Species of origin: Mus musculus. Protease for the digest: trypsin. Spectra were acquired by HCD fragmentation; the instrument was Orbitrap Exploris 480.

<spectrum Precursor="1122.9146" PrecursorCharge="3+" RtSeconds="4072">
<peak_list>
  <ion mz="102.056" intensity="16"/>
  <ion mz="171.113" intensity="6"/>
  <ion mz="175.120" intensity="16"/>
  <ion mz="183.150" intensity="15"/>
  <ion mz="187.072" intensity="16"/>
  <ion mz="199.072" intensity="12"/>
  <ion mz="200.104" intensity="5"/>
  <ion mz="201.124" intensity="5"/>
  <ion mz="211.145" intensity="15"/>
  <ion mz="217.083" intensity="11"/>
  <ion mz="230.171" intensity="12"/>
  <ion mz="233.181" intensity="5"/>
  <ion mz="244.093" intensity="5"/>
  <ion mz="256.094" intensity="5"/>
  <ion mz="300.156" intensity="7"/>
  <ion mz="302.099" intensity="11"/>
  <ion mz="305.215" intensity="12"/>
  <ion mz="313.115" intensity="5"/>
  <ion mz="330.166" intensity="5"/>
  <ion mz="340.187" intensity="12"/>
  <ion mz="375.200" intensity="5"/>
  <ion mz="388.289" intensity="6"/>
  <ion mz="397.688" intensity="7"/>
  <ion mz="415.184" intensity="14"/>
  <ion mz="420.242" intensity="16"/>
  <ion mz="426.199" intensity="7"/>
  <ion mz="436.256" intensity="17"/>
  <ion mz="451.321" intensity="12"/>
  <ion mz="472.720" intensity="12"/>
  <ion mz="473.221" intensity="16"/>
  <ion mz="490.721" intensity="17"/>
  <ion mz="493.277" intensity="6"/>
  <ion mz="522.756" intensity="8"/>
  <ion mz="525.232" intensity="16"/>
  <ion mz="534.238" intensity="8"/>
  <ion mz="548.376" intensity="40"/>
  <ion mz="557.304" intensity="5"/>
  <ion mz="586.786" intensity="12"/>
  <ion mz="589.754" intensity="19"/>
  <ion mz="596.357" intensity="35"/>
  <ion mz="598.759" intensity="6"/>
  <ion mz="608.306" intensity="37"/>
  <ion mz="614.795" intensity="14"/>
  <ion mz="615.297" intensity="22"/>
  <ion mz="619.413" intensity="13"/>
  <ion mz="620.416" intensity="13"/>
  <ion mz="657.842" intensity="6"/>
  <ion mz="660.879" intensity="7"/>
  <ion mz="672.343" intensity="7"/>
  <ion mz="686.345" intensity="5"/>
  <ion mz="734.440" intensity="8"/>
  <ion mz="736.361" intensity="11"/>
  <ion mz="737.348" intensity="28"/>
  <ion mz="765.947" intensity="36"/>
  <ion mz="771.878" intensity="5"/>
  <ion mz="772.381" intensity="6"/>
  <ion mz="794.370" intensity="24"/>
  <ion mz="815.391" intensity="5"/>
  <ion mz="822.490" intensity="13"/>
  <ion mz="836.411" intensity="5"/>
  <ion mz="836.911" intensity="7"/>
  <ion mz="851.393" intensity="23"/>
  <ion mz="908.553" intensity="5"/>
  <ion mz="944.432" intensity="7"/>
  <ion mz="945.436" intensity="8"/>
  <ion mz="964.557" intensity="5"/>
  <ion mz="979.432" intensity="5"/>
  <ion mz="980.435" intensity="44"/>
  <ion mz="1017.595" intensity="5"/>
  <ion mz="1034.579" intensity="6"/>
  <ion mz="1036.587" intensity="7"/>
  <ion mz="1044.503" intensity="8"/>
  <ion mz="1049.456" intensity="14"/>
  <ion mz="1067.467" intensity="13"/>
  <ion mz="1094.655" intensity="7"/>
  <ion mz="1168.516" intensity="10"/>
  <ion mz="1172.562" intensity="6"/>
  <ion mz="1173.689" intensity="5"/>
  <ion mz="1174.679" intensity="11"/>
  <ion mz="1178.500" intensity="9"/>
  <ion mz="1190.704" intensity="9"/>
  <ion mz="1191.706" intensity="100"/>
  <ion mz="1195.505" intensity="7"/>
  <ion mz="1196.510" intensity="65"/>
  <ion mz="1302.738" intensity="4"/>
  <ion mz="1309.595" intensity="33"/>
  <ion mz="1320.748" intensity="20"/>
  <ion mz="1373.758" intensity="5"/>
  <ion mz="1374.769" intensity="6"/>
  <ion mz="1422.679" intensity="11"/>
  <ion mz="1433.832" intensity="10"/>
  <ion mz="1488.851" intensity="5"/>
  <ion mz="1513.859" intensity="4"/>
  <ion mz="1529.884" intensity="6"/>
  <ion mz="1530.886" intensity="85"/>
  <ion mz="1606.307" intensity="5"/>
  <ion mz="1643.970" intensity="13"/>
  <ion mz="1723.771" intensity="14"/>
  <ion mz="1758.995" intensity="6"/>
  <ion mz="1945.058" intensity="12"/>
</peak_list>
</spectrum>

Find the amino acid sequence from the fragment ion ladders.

The precursor at m/z 1122.9146 with charge 3+ has a neutral mass of 3365.722 Da.

y series from the C-terminal end, starting value H2O + H+ (19.018):
y1 175.120: +156.102 = R
y3 375.200: +200.080 = possibly A + E, or C + P
y5 908.553: +533.353 = possibly K(+304.21) + T
y7 1094.655: +186.102 = possibly S + V
y8 1191.706: +97.051 = P
y9 1320.748: +129.042 = E
y10 1433.832: +113.084 = L/I
y11 1530.886: +97.054 = P
y12 1643.970: +113.084 = L/I
y13 1758.995: +115.025 = D
y 1945.058: +186.063 = possibly W, or A + D, or E + G
From the end of the y ladder to the whole peptide (MH+): 1421.67 = a gap (residues unknown)

The b series is read from the N-terminus and starts from a proton (1.007):
b1 436.256: +435.249 = M with the terminal +304.21
b2 493.277: +57.021 = G
b3 608.306: +115.029 = D
b4 737.348: +129.042 = E
b5 794.370: +57.022 = G
b6 851.393: +57.023 = G
b7 980.435: +129.042 = E
b8 1067.467: +87.032 = S
b9 1196.510: +129.043 = E
b10 1309.595: +113.085 = L/I
b11 1422.679: +113.084 = L/I
b 1723.771: +301.092 = possibly D + W

Partial sequence: (tmtpro)-MGDEGGESELL<gap 186.063>DLPLEP<gap 186.102><gap 533.353><gap 200.080>R. I and L are not distinguished.

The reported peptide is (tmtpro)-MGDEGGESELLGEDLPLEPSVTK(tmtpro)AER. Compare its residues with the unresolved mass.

- GE: calculated 186.064, observed 186.063
- SV: calculated 186.100, observed 186.102
- TK(tmtpro): calculated 533.350, observed 533.353
- AE: calculated 200.080, observed 200.080
Whole peptide: calculated 3365.716 Da, measured 3365.722.

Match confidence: 99%
Matched peaks: 175.120 y1, 375.200 y3, 908.553 y5, 1094.655 y7, 1191.706 y8, 596.357 y8(2+), 1320.748 y9, 660.879 y9(2+), 1433.832 y10, 1530.886 y11, 765.947 y11(2+), 1643.970 y12, 822.490 y12(2+), 1758.995 y13, 1945.058 y15, 436.256 b1, 493.277 b2, 608.306 b3, 737.348 b4, 794.370 b5, 851.393 b6, 980.435 b7, 1067.467 b8, 1196.510 b9, 1309.595 b10, 1422.679 b11, 1723.771 b14, 1173.689 y8-H2O, 1174.679 y8-NH3, 1302.738 y9-H2O, 1513.859 y11-NH3, 1049.456 b8-H2O, 1178.500 b9-H2O, 1168.516 a9, 171.113 LG internal, 183.150 LP-CO internal, 187.072 EG internal, 199.072 ES-H2O internal, 201.124 VT internal, 211.145 LP internal, 217.083 ES internal, 244.093 EGG internal, 300.156 LGE internal, 302.099 GDE internal, 330.166 SEL internal, 340.187 PLE internal, 415.184 LGED internal, 734.440 TK(tmtpro)AE internal, 102.056 E immonium, 305.215 intact tag